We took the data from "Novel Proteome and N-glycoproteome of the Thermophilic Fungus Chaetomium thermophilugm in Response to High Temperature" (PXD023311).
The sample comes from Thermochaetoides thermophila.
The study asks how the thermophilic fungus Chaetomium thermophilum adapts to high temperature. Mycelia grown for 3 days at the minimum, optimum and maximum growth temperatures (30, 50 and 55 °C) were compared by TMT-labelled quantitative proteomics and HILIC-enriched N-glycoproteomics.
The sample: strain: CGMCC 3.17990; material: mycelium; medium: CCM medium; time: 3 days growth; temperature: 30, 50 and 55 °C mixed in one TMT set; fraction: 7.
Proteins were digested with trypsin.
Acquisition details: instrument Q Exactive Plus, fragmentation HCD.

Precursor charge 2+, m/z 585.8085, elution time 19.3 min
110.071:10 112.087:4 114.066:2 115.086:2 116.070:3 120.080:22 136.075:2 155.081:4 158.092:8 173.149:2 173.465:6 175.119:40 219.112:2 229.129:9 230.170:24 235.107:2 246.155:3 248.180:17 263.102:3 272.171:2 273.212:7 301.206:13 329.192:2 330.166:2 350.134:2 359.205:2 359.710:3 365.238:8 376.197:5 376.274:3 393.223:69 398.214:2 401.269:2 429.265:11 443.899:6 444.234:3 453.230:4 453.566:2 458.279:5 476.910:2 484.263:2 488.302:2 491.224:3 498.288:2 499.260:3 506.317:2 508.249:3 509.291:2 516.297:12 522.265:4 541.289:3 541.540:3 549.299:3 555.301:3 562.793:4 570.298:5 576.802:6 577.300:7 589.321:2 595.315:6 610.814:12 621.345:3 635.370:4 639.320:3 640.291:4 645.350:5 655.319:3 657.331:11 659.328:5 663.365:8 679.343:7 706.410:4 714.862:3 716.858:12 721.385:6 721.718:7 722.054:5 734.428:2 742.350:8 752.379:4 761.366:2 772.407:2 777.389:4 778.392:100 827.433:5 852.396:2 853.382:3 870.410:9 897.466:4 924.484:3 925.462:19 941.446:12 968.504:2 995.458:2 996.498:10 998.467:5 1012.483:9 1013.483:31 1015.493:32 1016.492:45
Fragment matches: 112.087 [immonium R-NH3]; 120.080 [immonium F]; 158.092 [y(1)-NH3]; 175.119 [y(1)]; 219.112 [int(FA)]; 229.129 [y(2)-NH3]; 230.170 [tag ion]; 235.107 [int(SF)]; 246.155 [y(2)]; 263.102 [int(FD)]; 273.212 [a(1)]; 301.206 [b(1)]; 350.134 [int(SFD)]; 376.197 [y(3)-NH3]; 393.223 [y(3)]; 401.269 [a(2)]; 429.265 [b(2)]; 488.302 [a(3)]; 491.224 [y(4)-NH3]; 498.288 [b(3)-H2O]; 508.249 [y(4)]; 516.297 [b(3)]; 576.802 [parent-H2O^2+]; 577.300 [parent-NH3^2+]; 635.370 [a(4)]; 645.350 [b(4)-H2O]; 655.319 [y(5)]; 663.365 [b(4)]; 742.350 [y(6)]; 761.366 [b(5)-NH3]; 778.392 [b(5)]; 852.396 [y(7)-H2O]; 853.382 [y(7)-NH3]; 870.410 [y(7)]; 897.466 [a(6)]; 925.462 [b(6)]; 968.504 [a(7)]; 996.498 [b(7)]
Sequence: [TMT6plex]-AQSFDFAR (secure, 99%)
Elemental formula: C50[13C]4H80N13[15N]O15 | Calculated mass: 1169.6032 Da | Error: -0.7 ppm | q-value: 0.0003 | Taxon: Chaetomium thermophilum | Neutral mass: 1169.602 Da | Order not shown by the fragments: none